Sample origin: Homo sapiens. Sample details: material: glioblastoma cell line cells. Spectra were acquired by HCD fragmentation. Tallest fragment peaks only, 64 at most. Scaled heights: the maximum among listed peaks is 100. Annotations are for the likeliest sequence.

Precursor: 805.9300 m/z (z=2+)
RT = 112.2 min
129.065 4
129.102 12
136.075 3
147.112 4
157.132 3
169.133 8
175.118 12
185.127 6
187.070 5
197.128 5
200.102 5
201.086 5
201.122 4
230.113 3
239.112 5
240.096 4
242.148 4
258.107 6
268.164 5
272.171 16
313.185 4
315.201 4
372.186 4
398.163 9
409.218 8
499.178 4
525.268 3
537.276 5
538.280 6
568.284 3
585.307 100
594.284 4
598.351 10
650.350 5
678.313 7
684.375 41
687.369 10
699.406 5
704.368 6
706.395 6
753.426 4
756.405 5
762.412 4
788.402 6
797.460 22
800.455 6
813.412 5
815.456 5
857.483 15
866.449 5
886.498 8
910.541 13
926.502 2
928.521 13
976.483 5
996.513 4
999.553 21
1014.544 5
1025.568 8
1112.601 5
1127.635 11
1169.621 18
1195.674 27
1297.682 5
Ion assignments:
129.065	int. AG
157.132	a2
169.133	int. VP-CO
175.118	y1
185.127	b2
197.128	int. VP
200.102	int. AQ
268.164	int. VPA
313.185	b3
568.284	y6-NH3
684.375	y7
704.368	y14-H2O^2
797.460	y8
813.412	b8
910.541	y9
926.502	b9
1025.568	b10
1112.601	y11
1169.621	y12
1297.682	y13
Putative peptide: LAQQGSDLIVPAGGQR isolated at M+1 0.90
Elemental formula: C68H116N22O23
Explained intensity: 31%
Protein: Arfaptin-1 (ARFIP1, P53367)
Position in protein: 88-103
Organism: Homo sapiens